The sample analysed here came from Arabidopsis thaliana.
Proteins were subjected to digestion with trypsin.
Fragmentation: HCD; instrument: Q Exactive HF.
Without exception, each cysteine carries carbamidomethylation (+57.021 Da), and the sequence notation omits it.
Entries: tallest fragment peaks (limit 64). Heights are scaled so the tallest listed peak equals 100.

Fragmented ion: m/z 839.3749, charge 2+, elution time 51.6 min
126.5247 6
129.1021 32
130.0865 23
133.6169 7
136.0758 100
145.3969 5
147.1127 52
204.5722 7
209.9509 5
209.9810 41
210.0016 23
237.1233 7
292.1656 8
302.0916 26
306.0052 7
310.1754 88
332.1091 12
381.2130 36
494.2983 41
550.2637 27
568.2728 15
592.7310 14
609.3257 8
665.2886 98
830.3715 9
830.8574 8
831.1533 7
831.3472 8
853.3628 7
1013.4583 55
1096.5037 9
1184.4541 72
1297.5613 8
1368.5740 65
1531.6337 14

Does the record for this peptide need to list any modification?
Yes. Present: deamidation on N5.

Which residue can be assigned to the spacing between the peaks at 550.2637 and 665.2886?
The observed gap, 115.0249, agrees with the residue mass of asparagine (N) with deamidation, 115.0269.

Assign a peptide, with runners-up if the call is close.
- RYTEN(+0.98)GMSEDLAYK (very strong)

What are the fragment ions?
147.1127 = y1; 310.1754 = y2; 381.2130 = y3; 494.2983 = y4; 609.3257 = y5; 1013.4583 = y9; 550.2637 = b4; 665.2886 = b5; 1184.4541 = b10; 592.7310 = b10++; 1368.5740 = b12; 1531.6337 = b13; 129.1021 = y1-H2O; 130.0865 = y1-NH3; 292.1656 = y2-H2O; 830.3715 = parent-H2O++; 830.8574 = parent-NH3++; 332.1091 = int. SED; 136.0758 = imm. Y

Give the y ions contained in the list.
y1, y2, y3, y4, y5 and y9.

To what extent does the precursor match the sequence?
The error is 0.0 ppm relative to the theoretical m/z of 839.3749.

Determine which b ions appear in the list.
b4, b5, b10, b12 and b13.

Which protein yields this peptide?
Ketol-acid reductoisomerase, chloroplastic (At3g58610, Q05758), residues 331 to 344.